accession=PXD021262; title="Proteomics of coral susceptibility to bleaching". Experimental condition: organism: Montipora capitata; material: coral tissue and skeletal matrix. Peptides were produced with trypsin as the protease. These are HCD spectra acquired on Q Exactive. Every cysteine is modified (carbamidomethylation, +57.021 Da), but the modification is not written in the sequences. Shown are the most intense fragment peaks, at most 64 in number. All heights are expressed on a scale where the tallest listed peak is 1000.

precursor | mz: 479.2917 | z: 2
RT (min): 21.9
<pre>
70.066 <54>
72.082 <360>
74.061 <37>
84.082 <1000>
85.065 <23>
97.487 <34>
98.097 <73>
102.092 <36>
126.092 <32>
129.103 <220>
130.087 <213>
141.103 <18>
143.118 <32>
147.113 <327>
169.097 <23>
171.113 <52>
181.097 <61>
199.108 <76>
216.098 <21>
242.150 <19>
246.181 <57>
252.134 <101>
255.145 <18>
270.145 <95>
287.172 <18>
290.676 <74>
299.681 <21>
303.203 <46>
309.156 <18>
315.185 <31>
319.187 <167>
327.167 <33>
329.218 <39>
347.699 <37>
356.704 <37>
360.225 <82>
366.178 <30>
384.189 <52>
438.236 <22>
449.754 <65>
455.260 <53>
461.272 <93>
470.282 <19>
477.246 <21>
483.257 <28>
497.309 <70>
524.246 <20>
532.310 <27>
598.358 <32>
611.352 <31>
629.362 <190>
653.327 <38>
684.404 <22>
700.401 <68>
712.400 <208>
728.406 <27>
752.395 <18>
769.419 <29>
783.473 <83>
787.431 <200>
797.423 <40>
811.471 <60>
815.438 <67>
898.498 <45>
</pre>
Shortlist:
#1 K(me3)SAPATGGVK, probability 90%
Mods: trimethylation on K1 | Chemical formula: C42H76N12O13 | Matched intensity: 82% | Neutral mass: 956.569 Da | Stretches of unproven order: none
Annotated peaks: 84.082 -> immonium K-NH3 | 72.082 -> immonium V | 147.113 -> y1 | 129.103 -> y1-H2O | 130.087 -> y1-NH3 | 712.400 -> b8 | 787.431 -> y9 | 629.362 -> y7 | 319.187 -> b7-H2O++ | 252.134 -> internal-PAT-H2O | 270.145 -> internal-PAT | 461.272 -> y5 | 783.473 -> a9 | 360.225 -> y4 | 290.676 -> b6-H2O++ | 497.309 -> b5 | 700.401 -> y8 | 811.471 -> b9 | 246.181 -> y2 | 70.066 -> immonium P | 384.189 -> internal-PATGG | 303.203 -> y3 | 329.218 -> b3 | 356.704 -> b8++ | 74.061 -> immonium T | 347.699 -> b8-H2O++ | 327.167 -> internal-SAPA | 598.358 -> b6 | 611.352 -> y7-H2O | 315.185 -> y7++ | 769.419 -> y9-H2O | 483.257 -> internal-PATGGV | 532.310 -> y6 | 169.097 -> internal-AP | 684.404 -> a8 | 299.681 -> b6++ | 216.098 -> internal-TGG | 470.282 -> prec-H2O++ | 141.103 -> internal-AP-CO